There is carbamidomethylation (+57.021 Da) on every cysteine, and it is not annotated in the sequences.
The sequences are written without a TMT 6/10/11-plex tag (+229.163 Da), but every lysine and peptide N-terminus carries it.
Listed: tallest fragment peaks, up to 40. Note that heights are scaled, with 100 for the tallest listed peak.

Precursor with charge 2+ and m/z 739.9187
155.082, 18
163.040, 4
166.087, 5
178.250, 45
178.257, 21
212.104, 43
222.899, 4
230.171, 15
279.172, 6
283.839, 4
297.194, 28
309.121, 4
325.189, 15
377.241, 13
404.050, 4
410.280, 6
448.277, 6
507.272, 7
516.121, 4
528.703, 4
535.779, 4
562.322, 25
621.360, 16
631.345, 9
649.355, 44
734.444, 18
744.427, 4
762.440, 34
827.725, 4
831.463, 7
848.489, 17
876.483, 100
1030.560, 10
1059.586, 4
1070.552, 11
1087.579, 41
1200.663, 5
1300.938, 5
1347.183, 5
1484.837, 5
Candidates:
- FANSLNPGGILF, 99%
Modifications: only the fixed ones; Molecular formula: C67[13C]4H108N15[15N]O18; Theoretical neutral mass: 1477.8132 Da; Error: +6.5 ppm; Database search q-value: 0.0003; Taxon: Desulfitobacterium hafniense; Residues the ladder does not order: P7-G8
Peak labels: 155.082 [PG internal] | 166.087 [y1] | 212.104 [NP internal] | 230.171 [cleaved tag] | 279.172 [y2] | 325.189 [LNP internal] | 377.241 [b1] | 448.277 [b2] | 562.322 [b3] | 621.360 [a4] | 631.345 [b4-H2O] | 649.355 [b4] | 734.444 [a5] | 744.427 [b5-H2O] | 762.440 [b5] | 848.489 [a6] | 876.483 [b6] | 1030.560 [b8] | 1059.586 [a9] | 1070.552 [b9-NH3] | 1087.579 [b9] | 1200.663 [b10]

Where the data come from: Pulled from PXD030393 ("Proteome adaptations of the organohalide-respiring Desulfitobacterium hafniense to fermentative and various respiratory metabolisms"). The sample analysed here came from Desulfitobacterium hafniense DCB-2. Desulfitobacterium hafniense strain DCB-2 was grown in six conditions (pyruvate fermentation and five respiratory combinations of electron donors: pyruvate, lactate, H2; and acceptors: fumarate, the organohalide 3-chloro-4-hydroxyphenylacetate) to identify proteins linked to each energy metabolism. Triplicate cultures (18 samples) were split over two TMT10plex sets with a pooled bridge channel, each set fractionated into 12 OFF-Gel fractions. Sample conditions: strain: DCB-2; material: cells; extract: OFF-Gel peptide fraction; fraction: 07. Protein cleavage by trypsin. How were the spectra acquired? On Orbitrap Fusion Lumos, using HCD.